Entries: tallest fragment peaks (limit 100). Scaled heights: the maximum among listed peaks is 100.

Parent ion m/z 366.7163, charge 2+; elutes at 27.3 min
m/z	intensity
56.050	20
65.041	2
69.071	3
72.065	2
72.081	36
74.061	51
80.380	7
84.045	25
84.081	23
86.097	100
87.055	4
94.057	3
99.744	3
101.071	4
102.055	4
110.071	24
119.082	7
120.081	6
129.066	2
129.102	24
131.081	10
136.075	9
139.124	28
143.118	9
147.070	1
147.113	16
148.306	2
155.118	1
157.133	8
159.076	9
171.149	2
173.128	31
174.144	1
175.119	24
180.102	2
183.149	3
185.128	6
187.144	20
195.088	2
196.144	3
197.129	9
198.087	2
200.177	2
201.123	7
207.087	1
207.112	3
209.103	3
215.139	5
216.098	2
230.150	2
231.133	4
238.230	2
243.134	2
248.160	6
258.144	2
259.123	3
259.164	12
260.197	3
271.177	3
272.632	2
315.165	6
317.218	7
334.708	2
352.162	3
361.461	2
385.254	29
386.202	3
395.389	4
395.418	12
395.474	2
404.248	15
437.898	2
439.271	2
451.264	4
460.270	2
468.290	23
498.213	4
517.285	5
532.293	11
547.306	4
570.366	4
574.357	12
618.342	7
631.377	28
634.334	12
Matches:
- TGGLSGLK [0.99]
PTMs: none; Molecular formula: C31H57N9O11; Monoisotopic mass: 731.4178 Da; Backbone bonds with an ion: 7 of 7; Observed mass: 731.418 Da; Order not shown by the fragments: none
Fragment matches:
  74.061 a1
  84.081 Imm-K-NH3
  86.097 Imm-L/I
  129.102 y1-H2O
  131.081 a2
  147.113 y1
  159.076 b2
  198.087 b3-H2O
  216.098 b3
  258.144 internal-GLS
  260.197 y2
  315.165 internal-GGLS
  317.218 y3
  404.248 y4
  574.357 y6
  631.377 y7

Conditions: The sample was sourced from Schistosoma mansoni. The sample: material: esophageal fragment of adult worm; time: adult, 45 days after mouse infection. Proteolytic enzyme: trypsin. Spectra from Q Exactive HF.